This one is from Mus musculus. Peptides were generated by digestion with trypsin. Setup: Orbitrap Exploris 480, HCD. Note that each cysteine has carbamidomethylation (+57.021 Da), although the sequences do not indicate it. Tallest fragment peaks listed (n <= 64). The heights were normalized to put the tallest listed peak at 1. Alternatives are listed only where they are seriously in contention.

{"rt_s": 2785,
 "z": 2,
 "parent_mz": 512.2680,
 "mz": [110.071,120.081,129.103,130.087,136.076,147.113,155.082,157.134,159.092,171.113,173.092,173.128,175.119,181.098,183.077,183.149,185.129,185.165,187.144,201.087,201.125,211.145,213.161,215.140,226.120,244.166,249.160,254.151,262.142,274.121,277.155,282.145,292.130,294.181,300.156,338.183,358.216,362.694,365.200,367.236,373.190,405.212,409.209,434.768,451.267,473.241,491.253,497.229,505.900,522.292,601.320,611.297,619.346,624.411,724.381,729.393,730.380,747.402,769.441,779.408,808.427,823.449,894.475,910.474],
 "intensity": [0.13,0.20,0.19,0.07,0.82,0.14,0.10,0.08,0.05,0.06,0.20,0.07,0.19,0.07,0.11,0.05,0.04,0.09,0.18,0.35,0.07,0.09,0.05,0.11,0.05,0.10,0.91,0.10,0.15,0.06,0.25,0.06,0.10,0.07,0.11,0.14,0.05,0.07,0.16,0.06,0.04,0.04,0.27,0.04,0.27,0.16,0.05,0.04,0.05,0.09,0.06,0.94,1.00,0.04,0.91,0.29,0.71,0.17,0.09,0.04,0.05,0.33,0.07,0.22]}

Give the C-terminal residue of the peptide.
Arginine (R).

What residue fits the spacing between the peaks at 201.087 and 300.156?
A difference of 99.069 is observed; it matches valine (V), residue mass 99.068.

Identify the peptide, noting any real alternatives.
EAVLCLYR
How sure: confident
Competing matches: none

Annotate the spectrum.
Y immonium	136.076
a2	173.092
y1	175.119
b2-18	183.077
b2	201.087
b3-18	282.145
b3	300.156
y2	338.183
y5^2+	362.694
int. VLC	373.190
y3	451.267
y4	611.297
y5	724.381
y6	823.449

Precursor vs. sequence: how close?
Against the calculated m/z of 512.2682, the error is -0.4 ppm.

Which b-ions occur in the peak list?
b2 and b3.